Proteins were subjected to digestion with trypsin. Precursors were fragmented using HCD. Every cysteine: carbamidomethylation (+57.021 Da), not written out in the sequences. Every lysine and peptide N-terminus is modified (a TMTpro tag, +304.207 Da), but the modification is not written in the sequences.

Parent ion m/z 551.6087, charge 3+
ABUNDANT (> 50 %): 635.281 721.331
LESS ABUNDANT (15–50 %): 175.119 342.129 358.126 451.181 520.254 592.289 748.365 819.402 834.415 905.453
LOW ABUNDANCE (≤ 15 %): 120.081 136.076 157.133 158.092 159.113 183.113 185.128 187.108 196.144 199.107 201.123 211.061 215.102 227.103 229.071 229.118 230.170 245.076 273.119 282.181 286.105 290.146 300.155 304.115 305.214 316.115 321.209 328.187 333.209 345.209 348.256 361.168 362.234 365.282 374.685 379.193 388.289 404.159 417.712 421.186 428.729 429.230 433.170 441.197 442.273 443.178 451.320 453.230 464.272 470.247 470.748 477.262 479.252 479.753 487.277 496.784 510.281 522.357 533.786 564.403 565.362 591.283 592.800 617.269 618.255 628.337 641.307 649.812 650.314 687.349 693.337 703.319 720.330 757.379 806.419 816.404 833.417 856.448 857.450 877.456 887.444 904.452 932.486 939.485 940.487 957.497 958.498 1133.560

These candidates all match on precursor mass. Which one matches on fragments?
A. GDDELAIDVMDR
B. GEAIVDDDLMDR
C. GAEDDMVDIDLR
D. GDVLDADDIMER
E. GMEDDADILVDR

Which one? A, GDDELAIDVMDR. In terms of matched b and y ions, the counts are 16 for A, 4 for B, 2 for C, 3 for D and 3 for E.

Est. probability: 0.99
Marked peaks: 175.119 [y1], 290.146 [y2], 421.186 [y3], 520.254 [y4], 635.281 [y5], 748.365 [y6], 374.685 [y6++], 819.402 [y7], 932.486 [y8], 362.234 [b1], 477.262 [b2], 592.289 [b3], 721.331 [b4], 834.415 [b5], 905.453 [b6], 1133.560 [b8], 158.092 [y1-NH3], 273.119 [y2-NH3], 404.159 [y3-NH3], 617.269 [y5-H2O], 618.255 [y5-NH3], 703.319 [b4-H2O], 816.404 [b5-H2O], 887.444 [b6-H2O], 693.337 [a4], 806.419 [a5], 877.456 [a6], 157.133 [LA-CO internal], 185.128 [LA internal], 187.108 [DV-CO internal], 201.123 [ID-CO internal], 215.102 [DV internal], 229.118 [ID internal], 245.076 [DE internal], 300.155 [AID internal], 328.187 [IDV internal], 305.214 [tag ion]